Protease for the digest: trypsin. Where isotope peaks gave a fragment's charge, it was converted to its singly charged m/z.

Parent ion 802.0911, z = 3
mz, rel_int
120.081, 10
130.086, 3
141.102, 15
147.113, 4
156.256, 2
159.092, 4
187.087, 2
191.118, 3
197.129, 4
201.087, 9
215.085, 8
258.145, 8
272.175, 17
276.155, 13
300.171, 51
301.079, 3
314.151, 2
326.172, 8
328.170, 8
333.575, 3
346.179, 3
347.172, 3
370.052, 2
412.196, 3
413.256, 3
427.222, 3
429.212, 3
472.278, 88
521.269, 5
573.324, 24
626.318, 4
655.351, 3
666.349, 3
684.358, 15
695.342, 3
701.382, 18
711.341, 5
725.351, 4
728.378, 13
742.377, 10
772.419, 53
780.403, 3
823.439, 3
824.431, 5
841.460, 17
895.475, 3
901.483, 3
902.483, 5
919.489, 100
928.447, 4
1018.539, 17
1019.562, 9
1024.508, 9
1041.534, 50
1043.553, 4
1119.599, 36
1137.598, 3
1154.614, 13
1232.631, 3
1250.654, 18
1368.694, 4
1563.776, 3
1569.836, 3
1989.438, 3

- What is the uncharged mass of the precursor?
  The neutral mass is 2403.251 Da, from (m/z − 1.00728) × 3.

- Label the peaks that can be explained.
  147.113 → y(1) +K
276.155 → y(2) +E
472.278 → y(4) +PV
573.324 → y(5) +T
701.382 → y(6) +Q
772.419 → y(7) +A
919.489 → y(8) +F
1119.599 → y(10) +TV
1250.654 → y(11) +M
300.171 → b(2) +IW
413.256 → b(3) +I
728.378 → b(7)
841.460 → b(8) +I
1041.534 → b(10) +AE
1154.614 → b(11) +I
130.086 → y(1)-NH3
258.145 → y(2)-H2O
684.358 → y(6)-NH3
901.483 → y(8)-H2O
1232.631 → y(11)-H2O
711.341 → b(7)-NH3
823.439 → b(8)-H2O
824.431 → b(8)-NH3
895.475 → b(9)-NH3
1024.508 → b(10)-NH3
1137.598 → b(11)-NH3
1368.694 → b(13)-H2O
272.175 → a(2)
197.129 → internal PV
201.087 → internal AE
326.172 → internal PVE
328.170 → internal IMT-H2O
346.179 → internal IMT
347.172 → internal FAQ
427.222 → internal TPVE
120.081 → immonium F
159.092 → immonium W

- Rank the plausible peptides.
  IWISNGGIAEIMTVFAQTPVEK
Match confidence: 99%
Next best: n/a

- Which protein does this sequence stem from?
  Very long-chain specific acyl-CoA dehydrogenase, mitochondrial (LOC113500974, A0A7E5WBC8, Trichoplusia ni), residues 231 to 252.

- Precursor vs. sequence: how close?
  With a calculated m/z of 802.0909, the error comes to +0.3 ppm.

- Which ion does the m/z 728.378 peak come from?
  The peak at m/z 728.378 comes from b(7), that is, the first 7 residues (IWISNGG), charge 1+.

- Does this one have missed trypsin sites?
  No, none.